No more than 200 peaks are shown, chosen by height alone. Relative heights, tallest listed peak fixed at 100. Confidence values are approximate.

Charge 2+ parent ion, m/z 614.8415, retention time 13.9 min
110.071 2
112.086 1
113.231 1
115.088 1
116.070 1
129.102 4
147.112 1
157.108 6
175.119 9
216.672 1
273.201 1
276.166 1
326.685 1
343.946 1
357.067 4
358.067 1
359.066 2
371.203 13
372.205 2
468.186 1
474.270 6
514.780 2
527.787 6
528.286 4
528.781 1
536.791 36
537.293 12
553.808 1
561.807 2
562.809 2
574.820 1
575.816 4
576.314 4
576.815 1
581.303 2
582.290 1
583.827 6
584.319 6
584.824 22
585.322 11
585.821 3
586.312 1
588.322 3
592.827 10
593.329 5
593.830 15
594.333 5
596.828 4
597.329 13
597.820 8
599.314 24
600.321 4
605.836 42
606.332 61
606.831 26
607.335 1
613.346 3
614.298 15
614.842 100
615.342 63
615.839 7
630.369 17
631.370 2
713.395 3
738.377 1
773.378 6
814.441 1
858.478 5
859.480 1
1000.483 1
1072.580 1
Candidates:
  RVDLDRPTTR 99%
Elemental formula: C50H89N19O17 | Calculated mass: 1227.6684 Da | Matched intensity: 71% | Bond coverage: 6 of 9 | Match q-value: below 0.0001 | Protein's organism: Frankia alni | Precursor neutral mass: 1227.668 Da | Stretches of unproven order: V2-D3, L4-D5, P7-T8
Fragment matches:
| m/z | ion |
|---|---|
| 112.086 | imm R-17 |
| 157.108 | y_1-18 |
| 175.119 | y_1 |
| 276.166 | y_2 |
| 371.203 | b_3 |
| 372.205 | b_3 iso1 |
| 474.270 | y_4 |
| 527.787 | b_9^2+ |
| 528.286 | b_9^2+ iso1 |
| 536.791 | y_9^2+ |
| 537.293 | y_9^2+ iso1 |
| 581.303 | b_5-18 |
| 582.290 | b_5-17 |
| 599.314 | b_5 |
| 600.321 | b_5 iso1 |
| 605.836 | parent-18^2+ |
| 606.332 | parent-17^2+ |
| 606.831 | parent-17^2+ iso1 |
| 607.335 | parent-17^2+ iso2 |
| 614.842 | parent^2+ |
| 615.342 | parent^2+ iso1 |
| 615.839 | parent^2+ iso2 |
| 630.369 | y_5 |
| 631.370 | y_5 iso1 |
| 858.478 | y_7 |
| 859.480 | y_7 iso1 |
| 1072.580 | y_9 |

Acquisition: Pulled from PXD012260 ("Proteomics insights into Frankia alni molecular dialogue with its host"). The sample material stems from Frankia alni ACN14a. Recorded for this sample: strain: ACN14a. Peptides were generated by digestion with trypsin. What were the spectra measured on? Q Exactive.